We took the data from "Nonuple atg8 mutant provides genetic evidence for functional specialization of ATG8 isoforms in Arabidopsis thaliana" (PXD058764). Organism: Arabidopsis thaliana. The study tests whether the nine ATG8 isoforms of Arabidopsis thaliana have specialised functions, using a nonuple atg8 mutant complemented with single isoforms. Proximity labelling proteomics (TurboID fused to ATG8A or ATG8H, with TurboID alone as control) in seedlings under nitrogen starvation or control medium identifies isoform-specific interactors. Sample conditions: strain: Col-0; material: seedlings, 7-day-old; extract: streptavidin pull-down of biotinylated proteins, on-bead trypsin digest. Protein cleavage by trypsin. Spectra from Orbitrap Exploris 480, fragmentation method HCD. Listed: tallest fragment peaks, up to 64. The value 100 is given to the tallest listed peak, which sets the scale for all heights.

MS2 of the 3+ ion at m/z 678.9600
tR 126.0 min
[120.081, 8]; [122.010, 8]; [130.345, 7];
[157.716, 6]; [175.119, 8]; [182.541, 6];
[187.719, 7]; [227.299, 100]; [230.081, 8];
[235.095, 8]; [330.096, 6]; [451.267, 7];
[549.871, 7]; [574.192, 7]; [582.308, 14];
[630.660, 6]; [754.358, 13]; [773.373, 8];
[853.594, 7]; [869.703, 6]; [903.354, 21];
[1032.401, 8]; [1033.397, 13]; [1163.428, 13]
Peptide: VGVGLPC(+45.99)TVMEC(+45.99)GDMIYR 90%
Modified residues: methylthio (MMTS) blocking on C7 and methylthio (MMTS) blocking on C12; Chemical formula: C84H139N21O25S6; Theoretical neutral mass: 2033.8575 Da; Precursor mass error: +0.3 ppm; Explained intensity: 30%; Bond coverage: 8 of 17; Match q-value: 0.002; Specificity: one end was not made by the enzyme
Annotated peaks:
m/z 175.119: y1+
m/z 451.267: y3+
m/z 582.308: y4+
m/z 754.358: y6+
m/z 903.354: y7+
m/z 1032.401: y8+
m/z 1163.428: y9+
m/z 773.373: b8+